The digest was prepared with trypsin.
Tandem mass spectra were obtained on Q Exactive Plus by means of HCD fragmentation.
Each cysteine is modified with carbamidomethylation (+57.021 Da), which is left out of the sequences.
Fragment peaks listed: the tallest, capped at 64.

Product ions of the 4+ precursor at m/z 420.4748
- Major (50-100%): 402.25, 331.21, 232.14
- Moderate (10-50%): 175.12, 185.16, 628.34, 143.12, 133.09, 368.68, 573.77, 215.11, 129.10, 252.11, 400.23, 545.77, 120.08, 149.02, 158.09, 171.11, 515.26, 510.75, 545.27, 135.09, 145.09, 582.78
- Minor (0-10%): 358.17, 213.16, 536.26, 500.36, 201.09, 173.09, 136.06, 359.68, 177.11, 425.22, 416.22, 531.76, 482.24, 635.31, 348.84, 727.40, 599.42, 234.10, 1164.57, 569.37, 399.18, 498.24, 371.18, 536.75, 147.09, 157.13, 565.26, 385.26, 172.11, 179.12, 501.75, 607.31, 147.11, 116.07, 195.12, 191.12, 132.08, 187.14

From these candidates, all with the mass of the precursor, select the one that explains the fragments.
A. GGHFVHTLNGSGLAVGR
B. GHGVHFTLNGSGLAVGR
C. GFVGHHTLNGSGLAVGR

Option A: GGHFVHTLNGSGLAVGR.

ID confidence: high
Annotation: 120.08 = F immonium, 143.12 = GL-CO internal, 158.09 = y1-NH3, 171.11 = GL internal, 175.12 = y1, 215.11 = y2-NH3, 232.14 = y2, 234.10 = b3-H2O, 252.11 = b3, 331.21 = y3, 359.68 = b7-H2O 2+, 368.68 = b7 2+, 371.18 = a4, 399.18 = b4, 402.25 = y4, 416.22 = prec-NH3 4+, 425.22 = b8 2+, 482.24 = b9 2+, 498.24 = b5, 501.75 = b10-H2O 2+, 510.75 = b10 2+, 545.27 = b11-H2O 2+, 545.77 = b11-H2O 2+ 13C, 573.77 = b12-H2O 2+, 582.78 = b12 2+, 607.31 = a6, 635.31 = b6, 1164.57 = b12